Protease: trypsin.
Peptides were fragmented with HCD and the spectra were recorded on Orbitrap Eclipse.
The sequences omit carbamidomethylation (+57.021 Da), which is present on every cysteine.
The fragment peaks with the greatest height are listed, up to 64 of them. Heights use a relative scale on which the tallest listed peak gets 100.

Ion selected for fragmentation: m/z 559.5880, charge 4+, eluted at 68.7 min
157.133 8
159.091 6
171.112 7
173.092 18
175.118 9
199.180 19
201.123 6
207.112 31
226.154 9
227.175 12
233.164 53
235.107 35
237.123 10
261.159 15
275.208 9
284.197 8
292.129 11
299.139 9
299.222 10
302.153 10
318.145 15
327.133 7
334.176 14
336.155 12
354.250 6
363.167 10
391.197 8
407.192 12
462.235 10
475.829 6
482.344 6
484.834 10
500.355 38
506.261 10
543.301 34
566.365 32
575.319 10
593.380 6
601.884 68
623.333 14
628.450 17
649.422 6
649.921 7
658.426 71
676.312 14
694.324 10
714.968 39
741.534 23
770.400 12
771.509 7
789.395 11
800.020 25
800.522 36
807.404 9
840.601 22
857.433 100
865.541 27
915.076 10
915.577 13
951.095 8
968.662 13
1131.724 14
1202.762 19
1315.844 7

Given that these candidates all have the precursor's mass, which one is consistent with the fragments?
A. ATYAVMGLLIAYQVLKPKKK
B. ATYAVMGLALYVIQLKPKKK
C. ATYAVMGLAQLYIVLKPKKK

Best fit: A

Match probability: 99%
Annotated peaks: y2+ at 275.208, y4+ at 500.355, y5+ at 628.450, y6+ at 741.534, y7+ at 840.601, y8+ at 968.662, y8++ at 484.834, y9+ at 1131.724, y9++ at 566.365, y10+ at 1202.762, y10++ at 601.884, y11+ at 1315.844, y11++ at 658.426, y12++ at 714.968, y13++ at 771.509, y14++ at 800.020, y15++ at 865.541, y16++ at 915.076, b2+ at 173.092, b3+ at 336.155, b4+ at 407.192, b5+ at 506.261, b7+ at 694.324, b8+ at 807.404, y4-H2O+ at 482.344, b3-H2O+ at 318.145, b7-H2O+ at 676.312, b8-H2O+ at 789.395, internal AV at 171.112, internal LL-CO at 199.180, internal YA-CO at 207.112, internal KP at 226.154, internal LL at 227.175, internal YA at 235.107, internal GLL at 284.197, internal YQ at 292.129, internal AVM at 302.153, internal YAV at 334.176, internal KPK at 354.250, internal AYQ at 363.167, internal YQV at 391.197, internal AYQV at 462.235, y14++ isotope at 800.522, y16++ isotope at 915.577